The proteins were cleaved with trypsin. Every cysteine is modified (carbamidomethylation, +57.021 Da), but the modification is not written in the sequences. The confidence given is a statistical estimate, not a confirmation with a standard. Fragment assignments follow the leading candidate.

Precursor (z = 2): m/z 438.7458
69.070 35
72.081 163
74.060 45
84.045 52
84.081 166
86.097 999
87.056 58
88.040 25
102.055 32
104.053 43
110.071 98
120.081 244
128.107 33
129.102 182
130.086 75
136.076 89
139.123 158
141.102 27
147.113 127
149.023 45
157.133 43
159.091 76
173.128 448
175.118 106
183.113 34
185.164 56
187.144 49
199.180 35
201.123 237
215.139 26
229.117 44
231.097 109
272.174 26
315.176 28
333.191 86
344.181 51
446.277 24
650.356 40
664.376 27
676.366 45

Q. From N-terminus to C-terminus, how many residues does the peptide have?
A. Residue count: 7.

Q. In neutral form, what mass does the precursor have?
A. Subtract 1.00728 from the m/z and multiply the result by 2: 875.477 Da.

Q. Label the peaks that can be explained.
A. immonium L/I at 86.097 | a2+ at 173.128 | b2+ at 201.123 | y1-H2O+ at 129.102 | immonium K-NH3 at 84.081 | y1+ at 147.113 | int(TE) at 231.097 | y2+ at 333.191 | immonium W at 159.091 | y1-NH3+ at 130.086 | immonium E-H2O at 84.045 | int(ITE) at 344.181 | int(IT-CO) at 187.144 | immonium T at 74.060 | y5+ at 676.366 | b2-H2O+ at 183.113 | immonium E at 102.055 | int(IT) at 215.139 | y3+ at 446.277

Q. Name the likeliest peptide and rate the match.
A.
- SITELWK: strong, 95%

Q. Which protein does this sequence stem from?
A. Secreted protein (A0A5K4F3N2), residues 52 to 58 (other genes whose proteins hold it: 1).

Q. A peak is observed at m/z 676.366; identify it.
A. Assignment for m/z 676.366: y5+, i.e. the last 5 residues (TELWK), charge 1+.